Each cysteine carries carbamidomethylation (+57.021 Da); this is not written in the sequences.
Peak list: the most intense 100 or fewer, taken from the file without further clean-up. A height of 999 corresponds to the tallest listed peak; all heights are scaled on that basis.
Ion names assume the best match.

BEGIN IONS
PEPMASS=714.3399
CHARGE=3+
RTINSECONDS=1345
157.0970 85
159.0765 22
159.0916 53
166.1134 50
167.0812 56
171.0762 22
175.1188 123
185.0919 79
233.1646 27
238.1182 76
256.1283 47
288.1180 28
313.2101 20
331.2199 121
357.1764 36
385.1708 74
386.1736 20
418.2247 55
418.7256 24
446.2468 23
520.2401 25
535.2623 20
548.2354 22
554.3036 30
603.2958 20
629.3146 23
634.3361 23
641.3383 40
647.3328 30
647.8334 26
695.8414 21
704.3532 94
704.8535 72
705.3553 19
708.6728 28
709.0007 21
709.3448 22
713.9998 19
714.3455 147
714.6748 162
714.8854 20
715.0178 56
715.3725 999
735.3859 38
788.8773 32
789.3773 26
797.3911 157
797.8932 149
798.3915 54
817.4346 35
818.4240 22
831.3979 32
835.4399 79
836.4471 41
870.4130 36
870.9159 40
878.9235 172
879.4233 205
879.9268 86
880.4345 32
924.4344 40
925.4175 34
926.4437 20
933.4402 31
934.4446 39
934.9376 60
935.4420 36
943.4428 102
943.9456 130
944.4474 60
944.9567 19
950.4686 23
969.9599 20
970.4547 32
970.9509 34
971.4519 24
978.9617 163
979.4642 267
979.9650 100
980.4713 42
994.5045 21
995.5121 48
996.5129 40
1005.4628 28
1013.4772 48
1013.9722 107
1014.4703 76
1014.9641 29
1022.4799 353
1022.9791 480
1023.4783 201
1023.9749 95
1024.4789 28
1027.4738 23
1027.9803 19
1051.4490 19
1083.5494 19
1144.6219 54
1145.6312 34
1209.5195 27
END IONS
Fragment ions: [(175.12, "y1"), (331.22, "y2"), (166.11, "y2²⁺"), (446.25, "y3"), (835.44, "y6"), (418.22, "y6²⁺"), (950.47, "y7"), (647.33, "y10²⁺"), (704.35, "y11²⁺"), (797.39, "y12²⁺"), (878.92, "y13²⁺"), (943.44, "y14²⁺"), (978.96, "y15²⁺"), (1022.48, "y16²⁺"), (185.09, "b2"), (256.13, "b3"), (385.17, "b4"), (548.24, "b5"), (313.21, "y2-H2O"), (817.43, "y6-H2O"), (933.44, "y7-NH3"), (695.84, "y11-NH3²⁺"), (788.88, "y12-NH3²⁺"), (870.41, "y13-NH3²⁺"), (934.44, "y14-H2O²⁺"), (934.94, "y14-NH3²⁺"), (969.96, "y15-H2O²⁺"), (970.45, "y15-NH3²⁺"), (1013.48, "y16-H2O²⁺"), (1013.97, "y16-NH3²⁺"), (167.08, "b2-H2O"), (238.12, "b3-H2O"), (157.10, "a2"), (357.18, "a4"), (520.24, "a5"), (159.08, "SA internal"), (288.12, "SAE internal"), (159.09, "imm W"), (386.17, "b4+i"), (418.73, "y6²⁺+i"), (647.83, "y10²⁺+i"), (704.85, "y11²⁺+i"), (705.36, "y11²⁺+2i"), (789.38, "y12-NH3²⁺+i"), (797.89, "y12²⁺+i"), (798.39, "y12²⁺+2i"), (836.45, "y6+i"), (870.92, "y13-NH3²⁺+i"), (879.42, "y13²⁺+i"), (879.93, "y13²⁺+2i"), (880.43, "y13²⁺+3i"), (935.44, "y14-NH3²⁺+i"), (943.95, "y14²⁺+i"), (944.45, "y14²⁺+2i"), (944.96, "y14²⁺+3i"), (970.95, "y15-NH3²⁺+i"), (971.45, "y15-NH3²⁺+2i"), (979.46, "y15²⁺+i"), (979.97, "y15²⁺+2i"), (980.47, "y15²⁺+3i"), (1014.47, "y16-NH3²⁺+i"), (1014.96, "y16-NH3²⁺+2i"), (1022.98, "y16²⁺+i"), (1023.48, "y16²⁺+2i"), (1023.97, "y16²⁺+3i")]
Leading candidate: PSAEYWNSQKDFLEDRR
P(correct): 0.99
Formula: C94H137N27O31; Error: +0.2 ppm; Backbone bonds with an ion: 12 of 16; Observed mass: 2139.998 Da; Order taken from the database: S8-K10, F12-E14

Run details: Organism of origin: Homo sapiens. The sample: material: extracellular vesicles from monocyte-derived macrophages. The peptide ions were fragmented by HCD.